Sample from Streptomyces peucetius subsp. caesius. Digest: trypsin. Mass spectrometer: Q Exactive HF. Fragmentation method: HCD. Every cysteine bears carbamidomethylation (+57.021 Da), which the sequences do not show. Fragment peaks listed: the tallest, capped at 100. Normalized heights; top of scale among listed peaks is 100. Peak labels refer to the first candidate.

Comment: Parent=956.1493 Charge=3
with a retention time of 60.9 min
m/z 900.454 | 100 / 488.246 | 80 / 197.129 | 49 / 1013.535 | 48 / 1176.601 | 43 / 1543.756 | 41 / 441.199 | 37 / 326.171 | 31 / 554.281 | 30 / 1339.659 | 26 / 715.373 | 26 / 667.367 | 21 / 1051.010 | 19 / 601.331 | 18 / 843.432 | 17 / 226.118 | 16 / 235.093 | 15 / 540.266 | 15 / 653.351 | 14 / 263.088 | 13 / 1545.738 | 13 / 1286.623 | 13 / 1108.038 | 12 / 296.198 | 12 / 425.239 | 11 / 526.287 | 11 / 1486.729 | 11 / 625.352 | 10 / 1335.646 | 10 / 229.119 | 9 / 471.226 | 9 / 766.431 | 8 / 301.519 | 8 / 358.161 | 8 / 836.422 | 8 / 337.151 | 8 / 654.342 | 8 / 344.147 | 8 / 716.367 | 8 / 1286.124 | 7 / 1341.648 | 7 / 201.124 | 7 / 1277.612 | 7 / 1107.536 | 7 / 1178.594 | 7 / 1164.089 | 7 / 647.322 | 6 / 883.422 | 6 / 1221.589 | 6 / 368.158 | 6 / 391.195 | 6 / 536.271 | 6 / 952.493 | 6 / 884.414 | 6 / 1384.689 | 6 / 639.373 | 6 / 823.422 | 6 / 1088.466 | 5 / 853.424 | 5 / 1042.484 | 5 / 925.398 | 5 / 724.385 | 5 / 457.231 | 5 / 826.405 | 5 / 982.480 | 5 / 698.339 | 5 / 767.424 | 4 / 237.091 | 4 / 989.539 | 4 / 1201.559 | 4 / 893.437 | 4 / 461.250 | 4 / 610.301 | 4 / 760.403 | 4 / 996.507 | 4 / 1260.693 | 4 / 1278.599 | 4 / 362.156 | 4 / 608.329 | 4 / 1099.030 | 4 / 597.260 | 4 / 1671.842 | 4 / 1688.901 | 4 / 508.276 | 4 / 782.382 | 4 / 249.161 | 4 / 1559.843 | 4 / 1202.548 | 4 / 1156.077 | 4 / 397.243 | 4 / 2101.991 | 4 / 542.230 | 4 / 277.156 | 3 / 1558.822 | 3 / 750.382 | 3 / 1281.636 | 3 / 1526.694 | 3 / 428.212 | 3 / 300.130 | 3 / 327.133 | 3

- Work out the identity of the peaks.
  391.195 -> y3 | 488.246 -> y4 | 601.331 -> y5 | 715.373 -> y6 | 843.432 -> y7 | 900.454 -> y8 | 1013.535 -> y9 | 1176.601 -> y10 | 1339.659 -> y11 | 1486.729 -> y12 | 1543.756 -> y13 | 1671.842 -> y14 | 836.422 -> y14²⁺ | 1051.010 -> y18²⁺ | 1107.536 -> y19²⁺ | 1164.089 -> y20²⁺ | 1221.589 -> y21²⁺ | 1286.124 -> y22²⁺ | 1335.646 -> y23²⁺ | 197.129 -> b2 | 296.198 -> b3 | 425.239 -> b4 | 540.266 -> b5 | 653.351 -> b6 | 766.431 -> b7 | 952.493 -> b9 | 471.226 -> y4-NH3 | 698.339 -> y6-NH3 | 826.405 -> y7-NH3 | 883.422 -> y8-NH3 | 996.507 -> y9-NH3 | 1042.484 -> y18-NH3²⁺ | 1099.030 -> y19-NH3²⁺ | 1277.612 -> y22-NH3²⁺ | 397.243 -> a4 | 625.352 -> a6 | 201.124 -> internal VE-CO | 229.119 -> internal VE | 249.161 -> internal YL-CO | 277.156 -> internal YL | 300.130 -> internal GQN | 326.171 -> internal PVE | 327.133 -> internal YY | 344.147 -> internal VED | 358.161 -> internal EDL | 368.158 -> internal GFY | 441.199 -> internal PVED | 457.231 -> internal VEDL | 554.281 -> internal PVEDL | 667.367 -> internal PVEDLL | 1108.038 -> y19²⁺ 13C | 1286.623 -> y22²⁺ 13C

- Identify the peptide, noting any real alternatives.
  VPVEDLLGEENKGFYYLGQNLPSER - 99%

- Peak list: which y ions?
  y3, y4, y5, y6, y7, y8, y9, y10, y11, y12, y13, y14, y18, y19, y20, y21, y22 and y23.

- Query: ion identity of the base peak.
  m/z 900.454, ion y8, the last 8 residues (GQNLPSER), charge 1+.